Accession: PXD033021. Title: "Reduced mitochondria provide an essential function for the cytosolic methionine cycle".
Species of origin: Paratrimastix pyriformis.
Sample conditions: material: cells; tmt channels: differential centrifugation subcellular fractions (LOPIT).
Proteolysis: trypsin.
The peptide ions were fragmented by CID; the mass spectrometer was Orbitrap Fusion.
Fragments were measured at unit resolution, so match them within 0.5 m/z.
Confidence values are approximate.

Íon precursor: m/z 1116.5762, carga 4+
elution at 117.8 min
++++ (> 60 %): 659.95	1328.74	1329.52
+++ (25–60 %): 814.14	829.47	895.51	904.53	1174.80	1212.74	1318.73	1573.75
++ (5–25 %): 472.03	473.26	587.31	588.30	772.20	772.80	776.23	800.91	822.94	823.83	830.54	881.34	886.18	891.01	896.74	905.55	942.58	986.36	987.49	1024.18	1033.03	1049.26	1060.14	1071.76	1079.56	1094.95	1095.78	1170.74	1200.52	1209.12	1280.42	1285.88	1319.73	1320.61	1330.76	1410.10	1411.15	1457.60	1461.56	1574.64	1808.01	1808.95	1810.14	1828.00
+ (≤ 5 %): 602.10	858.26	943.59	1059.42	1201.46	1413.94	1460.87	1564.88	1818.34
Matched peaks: {"y2": 473.26, "b1": 587.31, "b7²⁺": 659.95, "b10²⁺": 822.94, "y6": 829.47, "y6 isotope": 830.54, "y23³⁺": 886.18, "b11²⁺": 904.53, "y7": 942.58, "b4": 943.59, "y17²⁺": 1024.18, "b13²⁺": 1033.03, "y27³⁺": 1049.26, "y18²⁺": 1059.42, "y8": 1071.76, "y19²⁺": 1094.95, "y9": 1170.74, "b27³⁺": 1174.80, "b17²⁺": 1209.12, "b28³⁺": 1212.74, "y22²⁺": 1280.42, "b7": 1318.73, "b7 isotope": 1319.73, "y23²⁺": 1328.74, "y24²⁺": 1410.10, "y25²⁺": 1460.87, "y27²⁺": 1573.75, "b11": 1808.01}
Candidate: (+229.16)-K(+229.16)PVC(+57.02)EMDPQTYPC(+57.02)PIAAGPWGVHQDVEIPSATPK(+229.16) - 0.99
Modified residues: a TMT 6/10/11-plex tag on the N-terminus, a TMT 6/10/11-plex tag on K1, carbamidomethylation on C4, carbamidomethylation on C13 and a TMT 6/10/11-plex tag on K34; Molecular formula: C191[13C]12H315N46[15N]3O57S3; Bonds covered: 16 of 33; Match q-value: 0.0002; Species: Paratrimastix pyriformis; Order taken from the database: P2-C4, E5-D7, P8-Q9, P14-I15, G18-D25, P29-T32, P33-K34